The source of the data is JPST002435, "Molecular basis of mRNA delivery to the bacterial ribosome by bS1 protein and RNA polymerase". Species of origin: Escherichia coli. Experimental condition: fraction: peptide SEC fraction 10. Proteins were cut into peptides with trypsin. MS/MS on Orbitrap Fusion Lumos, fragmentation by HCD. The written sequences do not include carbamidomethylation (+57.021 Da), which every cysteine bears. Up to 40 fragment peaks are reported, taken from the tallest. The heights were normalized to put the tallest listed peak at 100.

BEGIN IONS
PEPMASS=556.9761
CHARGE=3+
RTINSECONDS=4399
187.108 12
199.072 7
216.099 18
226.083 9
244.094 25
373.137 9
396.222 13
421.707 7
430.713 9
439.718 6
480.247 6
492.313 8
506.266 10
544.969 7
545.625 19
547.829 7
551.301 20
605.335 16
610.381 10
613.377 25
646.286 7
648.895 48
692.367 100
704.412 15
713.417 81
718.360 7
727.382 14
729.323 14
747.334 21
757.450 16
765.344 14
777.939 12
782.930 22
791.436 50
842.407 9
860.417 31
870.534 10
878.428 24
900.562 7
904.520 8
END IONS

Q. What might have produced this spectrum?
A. NEEALELLFGHLRK (confidence 0.99)

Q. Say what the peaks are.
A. 216.099 -> a2 | 226.083 -> b2-H2O | 244.094 -> b2 | 373.137 -> b3 | 492.313 -> y8++ | 547.829 -> y9-H2O++ | 551.301 -> parent-NH3+++ | 610.381 -> y5 | 613.377 -> y10++ | 648.895 -> y11++ | 704.412 -> y12-H2O++ | 713.417 -> y12++ | 757.450 -> y6 | 777.939 -> y13++ | 870.534 -> y7

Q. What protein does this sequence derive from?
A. Chaperedoxin (cnoX, P77395), residues 232 to 245.

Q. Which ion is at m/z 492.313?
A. m/z 492.313 corresponds to y8++, i.e. the last 8 residues (LLFGHLRK), charge 2+.

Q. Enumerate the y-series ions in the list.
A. y5, y6, y7, y8, y10, y11, y12 and y13.